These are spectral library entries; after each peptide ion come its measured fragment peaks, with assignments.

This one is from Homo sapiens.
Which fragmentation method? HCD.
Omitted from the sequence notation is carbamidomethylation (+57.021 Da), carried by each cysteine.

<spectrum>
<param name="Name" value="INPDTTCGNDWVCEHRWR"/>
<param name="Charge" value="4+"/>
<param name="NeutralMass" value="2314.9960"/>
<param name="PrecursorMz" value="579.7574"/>
<mass>110.072 119.082 120.081 129.102 130.065 130.087 133.043 136.076 141.103 147.113 159.092 175.119 183.113 185.092 185.165 200.140 201.124 211.108 213.087 213.160 228.135 230.113 244.166 251.103 276.135 296.124 301.188 314.135 327.683 361.199 379.162 397.174 400.183 465.731 472.220 521.753 606.280 614.793 637.332 654.357 672.307 690.959 696.964 720.816 729.327 749.326 757.839 799.358 817.441 829.341 837.854 839.435 876.408 879.871 888.375 888.880 926.408 930.391 930.543 938.902 946.423 987.415 987.910 996.415</mass>
<intensity>8.1 7.6 37.4 13.1 8.9 7.6 26.1 25.0 8.6 8.9 18.1 16.7 31.7 23.1 11.9 13.4 14.8 25.7 40.9 14.3 43.2 11.3 7.8 14.2 18.2 16.7 7.5 27.4 14.1 9.4 7.6 10.8 13.0 38.4 36.2 66.5 14.7 100.0 7.9 10.2 51.8 14.1 12.7 11.5 23.7 32.4 89.5 22.6 11.7 27.5 67.0 23.7 9.1 11.0 27.4 35.5 13.6 9.0 12.4 47.8 10.5 8.0 15.7 48.6</intensity>
<ann>"imm. H" "" "" "" "" "" "imm. C(cam)" "" "" "" "imm. W" "y1" "" "int(PD-CO)" "" "a2" "" "b2-NH3" "int(PD)" "" "b2" "" "" "" "" "int(PDT-H2O)" "" "int(PDT)" "y4^2" "y2" "" "" "" "" "y6^2" "y7^2" "y8-NH3^2" "y8^2" "y4-NH3" "y4" "y9^2" "" "y16^3" "y10-NH3^2" "y10^2" "y11-NH3^2" "y11^2" "" "" "y12-NH3^2" "y12^2" "" "" "y13-NH3^2" "y13^2" "y13^2+i" "y6-NH3" "y14-NH3^2" "" "y14^2" "" "y15-H2O^2" "y15-NH3^2" "y15^2"</ann>
</spectrum>
P(correct): 0.99

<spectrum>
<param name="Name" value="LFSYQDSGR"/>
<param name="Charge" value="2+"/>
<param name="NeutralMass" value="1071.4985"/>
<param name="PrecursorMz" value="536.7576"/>
<mass>110.072 120.081 127.087 129.103 136.076 147.113 149.045 158.092 159.113 167.056 175.119 207.113 223.108 232.141 233.165 235.107 244.093 261.160 281.051 299.062 302.100 319.173 330.182 348.192 359.030 380.156 397.675 415.038 416.036 434.200 528.267 544.246 545.233 549.316 562.259 672.403 725.322 771.471 773.392 794.343 795.329 812.354 822.336 886.473 941.413 942.413 959.422</mass>
<intensity>1.1 42.8 2.0 2.0 7.5 1.9 2.5 2.6 2.7 1.8 4.2 4.3 6.4 1.0 48.0 4.1 1.1 14.8 2.1 15.0 2.0 17.6 4.5 3.6 2.1 1.1 1.0 3.5 2.3 14.0 2.4 2.2 5.6 3.0 18.8 2.5 19.6 1.8 4.5 3.0 4.9 100.0 3.2 4.3 2.2 2.5 15.7</intensity>
<ann>"" "imm. F" "" "" "imm. Y" "" "" "y1-NH3" "" "" "y1" "int(FS-CO)" "" "y2" "a2" "int(FS)" "int(QD)" "b2" "" "" "" "y3" "b3-H2O" "b3" "" "" "y7-H2O^2" "" "" "y4" "" "y5-H2O" "y5-NH3" "" "y5" "" "y6" "" "" "y7-H2O" "y7-NH3" "y7" "" "" "y8-H2O" "y8-H2O+i" "y8"</ann>
</spectrum>
P(correct): 0.99